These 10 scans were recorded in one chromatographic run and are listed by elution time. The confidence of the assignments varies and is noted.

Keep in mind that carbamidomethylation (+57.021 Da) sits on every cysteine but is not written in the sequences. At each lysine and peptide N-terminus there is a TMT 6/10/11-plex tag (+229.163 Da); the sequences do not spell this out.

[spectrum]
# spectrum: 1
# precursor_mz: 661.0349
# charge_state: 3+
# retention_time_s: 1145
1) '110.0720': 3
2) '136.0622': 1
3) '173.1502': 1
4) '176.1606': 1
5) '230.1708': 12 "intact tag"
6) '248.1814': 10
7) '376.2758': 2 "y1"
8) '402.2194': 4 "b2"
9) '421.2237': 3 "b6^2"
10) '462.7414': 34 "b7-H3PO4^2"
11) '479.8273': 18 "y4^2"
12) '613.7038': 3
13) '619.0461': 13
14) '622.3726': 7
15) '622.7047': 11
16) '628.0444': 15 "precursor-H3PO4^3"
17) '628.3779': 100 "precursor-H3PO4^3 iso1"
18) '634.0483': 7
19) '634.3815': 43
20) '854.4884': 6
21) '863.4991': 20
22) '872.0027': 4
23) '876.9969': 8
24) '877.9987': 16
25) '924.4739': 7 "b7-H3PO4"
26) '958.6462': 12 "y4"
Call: GDGRPET(ph)PKQK via the M+1 peak [near certain]
Modifications: phosphorylation on T7
Calculated mass: 1979.0810 Da
Share of listed intensity explained: 57%
Backbone bonds with an ion: 4 of 10
Protein: Nipped-B-like protein (NIPBL, Q6KC79)

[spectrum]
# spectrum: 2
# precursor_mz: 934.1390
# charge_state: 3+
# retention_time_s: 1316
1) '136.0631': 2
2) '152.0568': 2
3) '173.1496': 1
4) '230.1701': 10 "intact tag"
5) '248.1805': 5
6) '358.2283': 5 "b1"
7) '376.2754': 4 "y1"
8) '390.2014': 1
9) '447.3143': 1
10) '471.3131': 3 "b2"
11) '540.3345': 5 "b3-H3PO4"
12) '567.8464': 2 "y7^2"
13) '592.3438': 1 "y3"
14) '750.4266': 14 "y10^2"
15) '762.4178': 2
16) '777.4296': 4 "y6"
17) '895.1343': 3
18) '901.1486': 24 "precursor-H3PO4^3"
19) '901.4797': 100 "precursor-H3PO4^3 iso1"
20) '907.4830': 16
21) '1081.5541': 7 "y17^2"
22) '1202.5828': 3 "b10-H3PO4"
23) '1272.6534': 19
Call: QLS(ph)GQSTSSDTTYKGGASEK via the M+1 peak [likely]

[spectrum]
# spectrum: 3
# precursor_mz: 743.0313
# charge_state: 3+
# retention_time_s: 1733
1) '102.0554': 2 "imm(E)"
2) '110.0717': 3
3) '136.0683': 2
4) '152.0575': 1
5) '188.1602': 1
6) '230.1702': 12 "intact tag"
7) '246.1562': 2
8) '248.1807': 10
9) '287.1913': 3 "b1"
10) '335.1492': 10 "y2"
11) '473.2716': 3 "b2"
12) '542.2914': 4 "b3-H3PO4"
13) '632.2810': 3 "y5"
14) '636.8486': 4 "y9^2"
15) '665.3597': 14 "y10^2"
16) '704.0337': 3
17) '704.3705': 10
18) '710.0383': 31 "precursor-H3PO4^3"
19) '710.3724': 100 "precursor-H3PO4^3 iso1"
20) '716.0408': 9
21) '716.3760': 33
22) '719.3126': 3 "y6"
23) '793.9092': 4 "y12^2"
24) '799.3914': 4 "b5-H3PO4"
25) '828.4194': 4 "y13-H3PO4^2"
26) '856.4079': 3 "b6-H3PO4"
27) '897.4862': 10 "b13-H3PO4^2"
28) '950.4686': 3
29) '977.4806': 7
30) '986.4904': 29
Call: GWS(ph)QEGPVKSPAECR via the M+1 peak [near certain]
Modifications: phosphorylation on S3
Calculated mass: 2225.0706 Da
Share of listed intensity explained: 65%
Backbone bonds with an ion: 8 of 14
Protein: 182 kDa tankyrase-1-binding protein (TNKS1BP1, Q9C0C2)

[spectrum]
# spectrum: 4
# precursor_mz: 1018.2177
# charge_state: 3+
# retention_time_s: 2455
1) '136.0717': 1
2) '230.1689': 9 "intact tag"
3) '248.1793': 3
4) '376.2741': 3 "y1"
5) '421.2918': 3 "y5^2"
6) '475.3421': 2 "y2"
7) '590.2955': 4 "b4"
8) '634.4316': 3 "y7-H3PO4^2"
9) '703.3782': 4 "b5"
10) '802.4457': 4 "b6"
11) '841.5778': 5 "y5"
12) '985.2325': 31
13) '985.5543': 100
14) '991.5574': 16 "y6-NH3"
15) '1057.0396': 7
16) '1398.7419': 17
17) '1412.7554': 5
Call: SSGEIVYCGQVFEKS(ph)PLRVK via the M+2 peak [very likely]
Modifications: phosphorylation on S15
Calculated mass: 3049.6280 Da
Share of listed intensity explained: 24%
Backbone bonds with an ion: 6 of 19
Protein: Large ribosomal subunit protein eL20 (RPL18A, Q02543)

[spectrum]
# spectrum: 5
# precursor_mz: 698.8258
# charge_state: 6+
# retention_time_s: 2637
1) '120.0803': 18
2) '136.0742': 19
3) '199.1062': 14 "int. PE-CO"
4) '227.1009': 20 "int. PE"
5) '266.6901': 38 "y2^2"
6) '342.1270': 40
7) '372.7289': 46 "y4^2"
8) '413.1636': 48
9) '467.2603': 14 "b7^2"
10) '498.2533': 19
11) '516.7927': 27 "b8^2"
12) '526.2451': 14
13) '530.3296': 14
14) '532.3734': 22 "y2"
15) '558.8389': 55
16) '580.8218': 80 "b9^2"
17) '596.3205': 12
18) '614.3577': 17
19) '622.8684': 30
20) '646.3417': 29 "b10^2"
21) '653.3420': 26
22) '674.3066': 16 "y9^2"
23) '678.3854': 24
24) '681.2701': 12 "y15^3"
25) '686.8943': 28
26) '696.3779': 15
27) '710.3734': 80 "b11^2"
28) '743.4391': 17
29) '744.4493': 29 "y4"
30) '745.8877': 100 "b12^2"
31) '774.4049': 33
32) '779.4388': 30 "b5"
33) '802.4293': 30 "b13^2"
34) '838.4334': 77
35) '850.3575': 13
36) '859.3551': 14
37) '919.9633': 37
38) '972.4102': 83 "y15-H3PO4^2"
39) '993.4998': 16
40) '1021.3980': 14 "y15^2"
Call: MLPHAPGVQMQAIP(ox)EDAIPEES(ph)GDEDEDDPDKR via the M+2 peak [likely] or MLPHAPGVQM(ox)QAIPEDAIPEES(ph)GDEDEDDPDKR via the M+2 peak [long shot]
Protein: Histone deacetylase 1 (HDAC1, Q13547)

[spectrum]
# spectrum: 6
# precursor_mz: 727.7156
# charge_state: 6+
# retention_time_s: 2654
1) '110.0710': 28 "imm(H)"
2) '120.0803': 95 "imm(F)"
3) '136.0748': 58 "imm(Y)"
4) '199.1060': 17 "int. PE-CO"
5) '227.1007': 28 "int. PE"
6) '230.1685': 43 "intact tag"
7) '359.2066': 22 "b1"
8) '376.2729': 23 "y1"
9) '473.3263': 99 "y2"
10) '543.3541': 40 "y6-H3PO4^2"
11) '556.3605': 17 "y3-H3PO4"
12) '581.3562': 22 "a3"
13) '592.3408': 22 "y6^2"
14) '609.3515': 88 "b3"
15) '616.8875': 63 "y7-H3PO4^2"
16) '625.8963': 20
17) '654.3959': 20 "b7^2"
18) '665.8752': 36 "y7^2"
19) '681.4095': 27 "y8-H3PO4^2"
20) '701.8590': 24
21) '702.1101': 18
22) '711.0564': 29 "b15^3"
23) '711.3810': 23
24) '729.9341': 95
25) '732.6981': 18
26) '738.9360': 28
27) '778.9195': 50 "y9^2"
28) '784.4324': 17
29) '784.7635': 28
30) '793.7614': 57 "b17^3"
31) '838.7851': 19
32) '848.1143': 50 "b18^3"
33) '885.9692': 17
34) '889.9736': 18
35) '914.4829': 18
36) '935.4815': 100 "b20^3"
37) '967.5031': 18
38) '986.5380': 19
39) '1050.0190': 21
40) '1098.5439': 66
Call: EIHPPFKPATGRPEDTFYFDPEFTAKT(ph)PK via the M+1 peak [very likely]
Modifications: phosphorylation on T27
Calculated mass: 4359.2792 Da
Share of listed intensity explained: 69%
Backbone bonds with an ion: 11 of 28
Protein: Ribosomal protein S6 kinase alpha-3 (RPS6KA3, P51812)

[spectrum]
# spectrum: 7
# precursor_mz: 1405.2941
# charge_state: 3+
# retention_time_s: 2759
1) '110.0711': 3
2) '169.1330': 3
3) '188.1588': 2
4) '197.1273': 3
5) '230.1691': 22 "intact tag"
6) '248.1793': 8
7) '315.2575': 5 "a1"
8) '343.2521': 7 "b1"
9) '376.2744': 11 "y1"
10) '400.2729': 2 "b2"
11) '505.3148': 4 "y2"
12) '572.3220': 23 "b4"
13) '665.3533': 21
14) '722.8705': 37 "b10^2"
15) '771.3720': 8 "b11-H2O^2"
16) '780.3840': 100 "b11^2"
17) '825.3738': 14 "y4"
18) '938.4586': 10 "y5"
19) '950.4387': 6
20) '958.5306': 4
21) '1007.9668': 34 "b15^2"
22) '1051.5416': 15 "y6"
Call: IGGDGNNKDDDPNEDWCAVCQN(deam)GGDLLCCEK [likely] or IGGDGNNKDDDPNEDWCAVCQNGGDLLCCEK via the M+1 peak [long shot]
Protein: E3 ubiquitin-protein ligase TRIM33 (TRIM33, Q9UPN9)

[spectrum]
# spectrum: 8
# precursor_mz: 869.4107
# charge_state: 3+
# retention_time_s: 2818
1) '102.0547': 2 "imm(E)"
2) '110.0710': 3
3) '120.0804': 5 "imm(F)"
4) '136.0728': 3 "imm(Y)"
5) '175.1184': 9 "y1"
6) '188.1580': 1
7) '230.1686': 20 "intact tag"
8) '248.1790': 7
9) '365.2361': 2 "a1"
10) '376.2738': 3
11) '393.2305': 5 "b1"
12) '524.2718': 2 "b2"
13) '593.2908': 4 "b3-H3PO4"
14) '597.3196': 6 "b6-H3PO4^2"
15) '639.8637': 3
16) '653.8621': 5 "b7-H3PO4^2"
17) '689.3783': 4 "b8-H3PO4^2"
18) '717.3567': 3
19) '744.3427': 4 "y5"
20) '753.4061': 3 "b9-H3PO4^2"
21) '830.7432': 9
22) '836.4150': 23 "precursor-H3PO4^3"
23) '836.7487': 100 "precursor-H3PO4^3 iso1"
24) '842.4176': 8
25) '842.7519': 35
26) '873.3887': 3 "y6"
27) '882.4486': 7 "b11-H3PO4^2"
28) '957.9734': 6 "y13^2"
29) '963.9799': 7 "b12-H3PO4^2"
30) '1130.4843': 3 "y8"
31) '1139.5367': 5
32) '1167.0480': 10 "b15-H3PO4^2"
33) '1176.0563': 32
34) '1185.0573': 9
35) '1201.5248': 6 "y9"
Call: YMS(ph)NEKIAQEEYMFQR via the M+1 peak [near certain]
Modifications: phosphorylation on S3
Calculated mass: 2604.2159 Da
Share of listed intensity explained: 67%
Backbone bonds with an ion: 8 of 15
Protein: Connector enhancer of kinase suppressor of ras 2 (CNKSR2, Q8WXI2)

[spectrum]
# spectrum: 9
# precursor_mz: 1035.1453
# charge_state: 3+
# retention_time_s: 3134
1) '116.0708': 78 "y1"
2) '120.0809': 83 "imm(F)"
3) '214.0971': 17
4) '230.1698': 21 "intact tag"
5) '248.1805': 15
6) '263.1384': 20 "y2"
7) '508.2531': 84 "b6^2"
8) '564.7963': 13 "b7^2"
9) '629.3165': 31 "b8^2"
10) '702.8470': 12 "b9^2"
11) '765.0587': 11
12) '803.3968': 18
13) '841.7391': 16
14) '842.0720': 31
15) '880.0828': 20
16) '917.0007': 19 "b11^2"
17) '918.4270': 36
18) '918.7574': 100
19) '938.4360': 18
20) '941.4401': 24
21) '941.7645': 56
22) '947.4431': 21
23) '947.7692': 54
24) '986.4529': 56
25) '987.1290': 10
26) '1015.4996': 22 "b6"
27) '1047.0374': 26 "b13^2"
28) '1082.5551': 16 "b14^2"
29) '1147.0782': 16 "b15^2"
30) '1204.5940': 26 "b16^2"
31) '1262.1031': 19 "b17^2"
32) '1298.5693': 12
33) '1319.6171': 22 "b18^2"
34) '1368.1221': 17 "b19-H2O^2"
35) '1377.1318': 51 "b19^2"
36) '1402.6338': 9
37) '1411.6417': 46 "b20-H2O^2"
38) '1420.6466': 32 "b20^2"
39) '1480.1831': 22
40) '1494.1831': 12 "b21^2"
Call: EREQQDLEFAKEMAEDDDDSFP via the M+1 peak [near certain]
Modifications: only the fixed ones
Calculated mass: 3101.4177 Da
Share of listed intensity explained: 55%
Backbone bonds with an ion: 14 of 21
Protein: 26S proteasome non-ATPase regulatory subunit 3 (PSMD3, O43242)

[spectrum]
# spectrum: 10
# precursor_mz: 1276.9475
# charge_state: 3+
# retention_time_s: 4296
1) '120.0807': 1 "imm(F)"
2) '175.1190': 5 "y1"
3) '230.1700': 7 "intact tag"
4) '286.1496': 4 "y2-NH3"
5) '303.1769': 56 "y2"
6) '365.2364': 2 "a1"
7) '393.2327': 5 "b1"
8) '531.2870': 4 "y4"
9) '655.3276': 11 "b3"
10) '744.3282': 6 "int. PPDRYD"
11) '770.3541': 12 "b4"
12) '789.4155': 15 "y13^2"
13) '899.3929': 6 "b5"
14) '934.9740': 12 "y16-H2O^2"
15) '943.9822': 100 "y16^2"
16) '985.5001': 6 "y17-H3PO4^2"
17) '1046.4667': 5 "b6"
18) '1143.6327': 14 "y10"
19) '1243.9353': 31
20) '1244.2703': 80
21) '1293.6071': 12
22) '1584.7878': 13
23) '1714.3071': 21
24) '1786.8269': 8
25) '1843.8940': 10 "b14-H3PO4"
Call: YFDDEFTAQSITIT(ph)PPDRYDSLGLLELDQR via the M+1 peak [very likely]
Modifications: phosphorylation on T14
Calculated mass: 3826.8182 Da
Share of listed intensity explained: 63%
Backbone bonds with an ion: 11 of 29
Protein: RAC-beta serine/threonine-protein kinase (AKT2, P31751)

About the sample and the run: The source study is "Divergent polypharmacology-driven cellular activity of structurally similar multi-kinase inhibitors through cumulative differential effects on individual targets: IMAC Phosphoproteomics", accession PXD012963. The sample derives from Homo sapiens. The study compares two structurally related multi-kinase inhibitors, foretinib and cabozantinib, in lung cancer cells to explain their different anticancer activity. This dataset holds IMAC phosphoproteomics of H1155 cells treated with either drug or DMSO in duplicate, with all six samples combined in one TMT 6-plex pool and split into fractions. Sample conditions: strain: NCI-H1155; material: cells; health: lung cancer cell line; dose: 1 µM; time: 3 h; extract: IMAC phosphopeptide enrichment; tmt channels: DMSO vehicle, foretinib, cabozantinib (duplicates each). Cleaved with trypsin. The experiment used Q Exactive as its mass spectrometer.